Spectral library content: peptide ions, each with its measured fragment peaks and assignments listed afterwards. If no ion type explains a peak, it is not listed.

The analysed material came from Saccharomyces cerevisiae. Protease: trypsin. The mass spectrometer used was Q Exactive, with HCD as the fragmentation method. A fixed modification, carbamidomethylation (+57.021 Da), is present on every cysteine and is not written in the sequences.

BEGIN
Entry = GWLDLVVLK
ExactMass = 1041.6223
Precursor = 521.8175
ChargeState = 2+
| m/z | Rel. Int. | label |
| ---: | ---: | ---: |
| 86.096 | 82 | imm. L/I |
| 129.102 | 10 | y1-H2O |
| 147.113 | 24 | y1 |
| 159.090 | 7 | imm. W |
| 216.114 | 83 | a2 |
| 229.116 | 11 | int LD |
| 244.107 | 100 | b2 |
| 260.197 | 10 | y2 |
| 328.184 | 27 | int DLV |
| 342.203 | 14 | int LDL |
| 359.263 | 9 | y3 |
| 427.252 | 15 | int DLVV |
| 441.267 | 10 | int LDLV |
| 458.330 | 9 | y4 |
| 571.414 | 8 | y5 |
| 686.444 | 14 | y6 |
| 799.531 | 52 | y7 |
END
Confidence in the match: 99%

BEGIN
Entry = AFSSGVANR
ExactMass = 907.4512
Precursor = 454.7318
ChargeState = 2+
| m/z | Rel. Int. | label |
| ---: | ---: | ---: |
| 72.081 | 20 | imm. V |
| 87.056 | 5 | imm. N |
| 112.087 | 5 | imm. R-NH3 |
| 120.081 | 100 | imm. F |
| 147.076 | 4 | int SS-CO |
| 158.092 | 2 | y1-NH3 |
| 175.071 | 2 | int SS |
| 175.118 | 14 | y1 |
| 191.117 | 82 | a2 |
| 207.113 | 2 | int FS-CO |
| 219.112 | 23 | b2 |
| 235.107 | 4 | int FS |
| 272.135 | 2 | y2-NH3 |
| 288.132 | 2 | b3-H2O |
| 289.161 | 2 | y2 |
| 293.159 | 2 | y6-H2O^2 |
| 336.675 | 3 | y7-H2O^2 |
| 343.169 | 2 | y3-NH3 |
| 360.198 | 13 | y3 |
| 459.268 | 7 | y4 |
| 516.289 | 20 | y5 |
| 603.321 | 18 | y6 |
| 672.335 | 2 | y7-H2O |
| 690.351 | 52 | y7 |
END
Confidence in the match: 99%

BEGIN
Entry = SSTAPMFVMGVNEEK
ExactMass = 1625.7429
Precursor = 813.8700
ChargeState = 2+
| m/z | Rel. Int. | label |
| ---: | ---: | ---: |
| 120.081 | 33 | imm. F |
| 129.102 | 16 | y1-H2O |
| 258.107 | 91 | b3-H2O |
| 258.146 | 8 | y2-H2O |
| 276.120 | 16 | b3 |
| 276.155 | 10 | y2 |
| 329.145 | 41 | b4-H2O |
| 475.239 | 14 | int PMFV |
| 519.233 | 15 | y4 |
| 640.813 | 10 | y11^2 |
| 675.332 | 63 | y6 |
| 676.322 | 16 | y12^2 |
| 804.874 | 13 | prec-H2O^2 |
| 806.376 | 60 | y7 |
| 905.448 | 46 | y8 |
| 1052.521 | 62 | y9 |
| 1183.563 | 16 | y10 |
| 1204.579 | 12 | b12-H2O |
| 1280.611 | 100 | y11 |
END
Confidence in the match: 99%

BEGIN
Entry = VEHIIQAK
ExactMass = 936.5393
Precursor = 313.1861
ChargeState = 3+
| m/z | Rel. Int. | label |
| ---: | ---: | ---: |
| 72.081 | 100 | imm. V |
| 74.061 | 7 | y1^2 |
| 84.044 | 12 | imm. E-H2O |
| 84.081 | 25 | imm. K-NH3 |
| 86.097 | 36 | imm. L/I |
| 101.071 | 8 | imm. Q |
| 102.055 | 2 | imm. E |
| 110.071 | 19 | imm. H |
| 129.102 | 28 | y1-H2O |
| 130.087 | 15 | y1-NH3 |
| 147.112 | 22 | y1 |
| 200.103 | 3 | int QA |
| 200.138 | 3 | y2-H2O |
| 201.122 | 4 | a2 |
| 218.149 | 13 | y2 |
| 223.154 | 3 | int HI-CO |
| 242.150 | 4 | int IQ |
| 249.098 | 35 | int EH-H2O |
| 251.151 | 3 | int HI |
| 267.107 | 17 | int EH |
| 328.194 | 7 | y3-H2O |
| 329.182 | 10 | y3-NH3 |
| 346.205 | 7 | y3 |
| 355.219 | 14 | y6^2 |
| 362.180 | 9 | int EHI-H2O |
| 366.174 | 12 | b3 |
| 380.191 | 7 | int EHI |
| 410.739 | 11 | y7-H2O^2 |
| 419.744 | 3 | y7^2 |
| 459.288 | 13 | y4 |
| 479.261 | 3 | b4 |
| 572.372 | 13 | y5 |
END
Confidence in the match: 99%